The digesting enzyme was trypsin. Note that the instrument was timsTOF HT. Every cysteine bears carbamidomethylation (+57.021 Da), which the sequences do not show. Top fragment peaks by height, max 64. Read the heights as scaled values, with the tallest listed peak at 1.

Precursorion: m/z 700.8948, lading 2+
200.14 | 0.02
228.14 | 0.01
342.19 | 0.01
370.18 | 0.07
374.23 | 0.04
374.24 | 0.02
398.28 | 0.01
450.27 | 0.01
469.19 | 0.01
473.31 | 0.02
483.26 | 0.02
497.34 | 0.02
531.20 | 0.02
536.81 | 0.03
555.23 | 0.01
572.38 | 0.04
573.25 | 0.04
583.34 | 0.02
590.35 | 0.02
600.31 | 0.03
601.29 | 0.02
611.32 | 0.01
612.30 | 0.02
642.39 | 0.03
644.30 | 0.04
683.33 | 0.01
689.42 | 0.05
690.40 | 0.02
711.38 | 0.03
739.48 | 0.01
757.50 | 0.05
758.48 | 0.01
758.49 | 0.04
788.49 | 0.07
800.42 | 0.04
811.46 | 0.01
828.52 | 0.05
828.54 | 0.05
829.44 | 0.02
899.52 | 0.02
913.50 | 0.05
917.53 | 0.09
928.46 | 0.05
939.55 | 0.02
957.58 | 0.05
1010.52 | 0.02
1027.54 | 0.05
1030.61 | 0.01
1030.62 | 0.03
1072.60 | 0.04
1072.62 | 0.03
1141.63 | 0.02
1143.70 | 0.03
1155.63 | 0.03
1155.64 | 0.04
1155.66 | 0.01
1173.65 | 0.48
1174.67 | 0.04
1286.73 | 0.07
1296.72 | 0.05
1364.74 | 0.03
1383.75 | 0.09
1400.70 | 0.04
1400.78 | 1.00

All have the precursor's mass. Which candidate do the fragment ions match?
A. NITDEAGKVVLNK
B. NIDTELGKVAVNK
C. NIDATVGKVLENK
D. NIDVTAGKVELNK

A fits best. Matched b and y ions: 15 for A, 6 for B, 3 for C and 5 for D.

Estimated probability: 99%
Peaks accounted for: 374.24 (y(3)), 473.31 (y(4)), 572.38 (y(5)), 757.50 (y(7)), 828.54 (y(8)), 957.58 (y(9)), 1072.60 (y(10)), 536.81 (y(10)++), 1173.65 (y(11)), 1286.73 (y(12)), 228.14 (b(2)), 573.25 (b(5)), 644.30 (b(6)), 928.46 (b(9)), 1027.54 (b(10)), 939.55 (y(9)-H2O), 1155.64 (y(11)-H2O), 1010.52 (b(10)-NH3), 1400.78 (precursor)